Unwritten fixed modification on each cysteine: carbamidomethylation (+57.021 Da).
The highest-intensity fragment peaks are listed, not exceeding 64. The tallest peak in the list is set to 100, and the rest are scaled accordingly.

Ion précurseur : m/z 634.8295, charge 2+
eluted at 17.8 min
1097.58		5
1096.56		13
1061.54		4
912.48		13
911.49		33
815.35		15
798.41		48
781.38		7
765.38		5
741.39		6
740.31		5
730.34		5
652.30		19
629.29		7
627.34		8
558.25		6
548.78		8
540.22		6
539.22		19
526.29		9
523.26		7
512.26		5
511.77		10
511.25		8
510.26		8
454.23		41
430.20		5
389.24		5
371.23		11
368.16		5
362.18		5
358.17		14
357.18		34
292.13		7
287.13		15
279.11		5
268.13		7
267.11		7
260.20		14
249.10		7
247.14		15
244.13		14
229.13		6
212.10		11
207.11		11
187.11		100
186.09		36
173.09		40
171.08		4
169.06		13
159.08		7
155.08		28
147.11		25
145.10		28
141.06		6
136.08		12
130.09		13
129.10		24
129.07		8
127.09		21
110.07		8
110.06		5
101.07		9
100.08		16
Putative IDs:
#1 ATGQLGNTHEIK - 99%
Modified residues: none
Elemental formula: C53H89N17O19
Theoretical neutral mass: 1267.6521 Da
Error: -6.0 ppm
Cleavages seen: 9 of 11
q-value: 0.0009
Residues whose order the peaks leave open: A1-T2, G3-Q4
Matched peaks: 101.07 [imm(Q)] | 110.07 [imm(H)] | 129.10 [y1-H2O+] | 130.09 [y1-NH3+] | 141.06 [internal TG-H2O] | 145.10 [a2+] | 147.11 [y1+] | 155.08 [b2-H2O+] | 159.08 [internal TG] | 173.09 [b2+] | 186.09 [internal GQ] | 212.10 [b3-H2O+] | 249.10 [internal HE-H2O] | 260.20 [y2+] | 267.11 [internal HE] | 287.13 [internal TGQ] | 358.17 [b4+] | 368.16 [internal THE] | 371.23 [y3-H2O+] | 389.24 [y3+] | 454.23 [b5-NH3+] | 510.26 [b6-H2O+] | 511.25 [b6-NH3+] | 511.77 [y9-NH3++] | 526.29 [y4+] | 548.78 [y10++] | 627.34 [y5+] | 741.39 [y6+] | 781.38 [y7-NH3+] | 798.41 [y7+] | 911.49 [y8+] | 1096.56 [y10+]

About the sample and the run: Digestion of the proteins employed trypsin. Measured on Q Exactive (HCD).